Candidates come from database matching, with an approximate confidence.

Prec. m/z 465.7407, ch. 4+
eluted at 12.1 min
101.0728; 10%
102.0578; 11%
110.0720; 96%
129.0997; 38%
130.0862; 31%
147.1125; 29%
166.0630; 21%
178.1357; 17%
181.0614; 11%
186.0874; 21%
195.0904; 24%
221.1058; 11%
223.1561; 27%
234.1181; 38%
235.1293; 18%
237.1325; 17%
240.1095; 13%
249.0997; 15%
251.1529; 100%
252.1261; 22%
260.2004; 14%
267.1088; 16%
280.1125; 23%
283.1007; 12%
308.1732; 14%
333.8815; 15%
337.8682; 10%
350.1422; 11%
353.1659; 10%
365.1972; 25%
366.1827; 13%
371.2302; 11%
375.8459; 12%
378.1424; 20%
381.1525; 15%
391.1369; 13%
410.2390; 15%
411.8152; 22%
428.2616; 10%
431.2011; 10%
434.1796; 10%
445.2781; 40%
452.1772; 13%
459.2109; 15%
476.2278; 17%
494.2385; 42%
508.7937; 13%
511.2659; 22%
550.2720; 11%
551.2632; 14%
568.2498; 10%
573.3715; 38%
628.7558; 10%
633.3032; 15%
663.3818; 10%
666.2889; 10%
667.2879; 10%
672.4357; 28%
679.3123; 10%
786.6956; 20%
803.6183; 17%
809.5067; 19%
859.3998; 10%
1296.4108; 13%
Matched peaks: 147.1125 y(1) +K, 260.2004 y(2) +L, 445.2781 y(4) +GQ, 573.3715 y(5) +K, 672.4357 y(6) +V, 809.5067 y(7) +H, 251.1529 b(2) +LH, 308.1732 b(3) +G, 365.1972 b(4) +G, 494.2385 b(5) +E, 130.0862 y(1)-NH3, 371.2302 y(3)-NH3, 476.2278 b(5)-H2O, 223.1561 a(2), 186.0874 int(GQ), 195.0904 int(HG), 249.0997 int(EH-H2O), 267.1088 int(EH), 381.1525 int(HGGE), 101.0728 imm(Q), 110.0720 imm(H)
Proposed peptide: LHGGEQDGQEHVKGQLK (prob. 99%)
PTMs: none | Chemical formula: C78H126N26O27 | Precursor mass error: +2.7 ppm | Explained intensity: 50% | Bond coverage: 10 of 16 | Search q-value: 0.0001 | Species: Corynebacterium glutamicum | Order taken from the database: L1-H2, Q6-E10, G14-Q15

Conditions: The sample was obtained from Corynebacterium glutamicum ATCC 13032. The sample: strain: ATCC 13032; genotype: wild type; material: cells; medium: glucose minimal medium; time: late exponential phase; treatment: regular iron; dose: 36 µM iron. Digestion protease: trypsin. Instrument = TripleTOF 6600.